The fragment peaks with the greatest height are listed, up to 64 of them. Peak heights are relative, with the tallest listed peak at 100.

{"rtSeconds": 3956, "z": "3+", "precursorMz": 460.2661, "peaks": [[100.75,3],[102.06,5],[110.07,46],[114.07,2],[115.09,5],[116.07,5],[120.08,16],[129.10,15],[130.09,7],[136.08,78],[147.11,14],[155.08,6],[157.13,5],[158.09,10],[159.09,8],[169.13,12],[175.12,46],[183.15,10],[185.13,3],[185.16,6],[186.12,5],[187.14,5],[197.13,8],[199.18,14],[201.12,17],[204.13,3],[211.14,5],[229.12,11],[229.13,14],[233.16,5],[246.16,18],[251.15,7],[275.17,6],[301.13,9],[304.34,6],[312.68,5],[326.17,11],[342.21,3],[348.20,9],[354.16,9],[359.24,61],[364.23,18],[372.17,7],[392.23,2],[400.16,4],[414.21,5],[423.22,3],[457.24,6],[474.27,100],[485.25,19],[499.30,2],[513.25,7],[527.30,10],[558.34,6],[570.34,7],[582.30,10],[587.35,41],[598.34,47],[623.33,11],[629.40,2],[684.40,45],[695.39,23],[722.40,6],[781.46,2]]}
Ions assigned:
175.12: y1 +R
246.16: y2 +A
359.24: y3 +L
474.27: y4 +D
587.35: y5 +L
684.40: y6 +P
781.46: y7 +P
364.23: b3 +ILH
527.30: b4 +Y
598.34: b5 +A
695.39: b6 +P
348.20: b6 2+
158.09: y1-NH3
229.13: y2-NH3
342.21: y3-NH3
457.24: y4-NH3
199.18: a2
499.30: a4
570.34: a5
157.13: internal LA-CO
183.15: internal PL-CO
185.13: internal LA
201.12: internal LD-CO
211.14: internal PL
229.12: internal LD
251.15: internal LH
301.13: internal HY
326.17: internal PLD
372.17: internal HYA
414.21: internal LHY
423.22: internal PPLD
485.25: internal LHYA
110.07: immonium H
136.08: immonium Y
Leading candidate: ILHYAPPLDLAR
Posterior probability: 99%
PTMs: none
Formula: C65H103N17O16
Calculated monoisotopic mass: 1377.7769 Da
Error: -0.3 ppm
Bond coverage: 9 of 11
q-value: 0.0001
Residues whose order the peaks leave open: I1-H3

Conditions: For digestion, trypsin was used. MS instrument: Q Exactive.